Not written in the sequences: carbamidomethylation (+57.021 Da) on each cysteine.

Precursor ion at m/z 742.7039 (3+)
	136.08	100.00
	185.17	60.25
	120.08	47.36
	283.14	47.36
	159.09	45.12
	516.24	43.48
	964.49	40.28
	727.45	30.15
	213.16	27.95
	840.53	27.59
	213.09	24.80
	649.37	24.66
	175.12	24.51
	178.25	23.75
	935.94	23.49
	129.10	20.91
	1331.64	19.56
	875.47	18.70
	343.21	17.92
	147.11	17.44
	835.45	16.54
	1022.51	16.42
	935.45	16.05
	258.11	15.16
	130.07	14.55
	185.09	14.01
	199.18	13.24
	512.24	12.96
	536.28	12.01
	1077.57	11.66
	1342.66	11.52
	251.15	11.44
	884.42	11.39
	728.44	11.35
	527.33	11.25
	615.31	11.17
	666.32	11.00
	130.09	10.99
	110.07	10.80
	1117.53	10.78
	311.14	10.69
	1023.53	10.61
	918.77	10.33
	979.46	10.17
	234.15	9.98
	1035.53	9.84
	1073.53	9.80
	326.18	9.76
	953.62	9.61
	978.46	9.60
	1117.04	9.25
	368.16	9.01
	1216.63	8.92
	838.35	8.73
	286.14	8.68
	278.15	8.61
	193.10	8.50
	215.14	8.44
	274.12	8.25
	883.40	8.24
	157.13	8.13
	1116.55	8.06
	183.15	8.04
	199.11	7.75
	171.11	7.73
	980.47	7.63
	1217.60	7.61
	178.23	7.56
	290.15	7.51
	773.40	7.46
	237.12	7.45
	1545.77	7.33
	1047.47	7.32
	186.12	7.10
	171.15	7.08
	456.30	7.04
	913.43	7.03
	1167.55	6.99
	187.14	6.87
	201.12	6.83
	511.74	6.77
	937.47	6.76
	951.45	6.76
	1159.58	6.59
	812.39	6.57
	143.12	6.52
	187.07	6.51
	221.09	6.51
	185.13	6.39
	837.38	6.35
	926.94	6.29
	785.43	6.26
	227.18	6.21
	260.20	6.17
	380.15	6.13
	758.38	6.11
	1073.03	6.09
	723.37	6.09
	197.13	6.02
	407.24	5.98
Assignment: FYGEAITIN(+0.98)GHFFLVPEDR [70%]
Precursor neutral mass: 2225.090 Da
Ions assigned: 110.07 [immonium H], 120.08 [immonium F], 136.08 [immonium Y], 175.12 [y1], 258.11 [internal GEA], 283.14 [a2], 286.14 [internal IN(+0.98)G], 290.15 [y2], 311.14 [b2], 368.16 [b3], 516.24 [y4], 615.31 [y5], 666.32 [y11(2+)], 773.40 [y13(2+)], 875.47 [y7], 1022.51 [y8], 1159.58 [y9], 1216.63 [y10], 1331.64 [y11], 1545.77 [y13]

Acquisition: This one is from Moorella thermoacetica ATCC 39073. Experimental condition: strain: ATCC 39073. The proteins underwent trypsin digestion. Mass spectrometer Orbitrap Fusion Lumos, fragmentation HCD.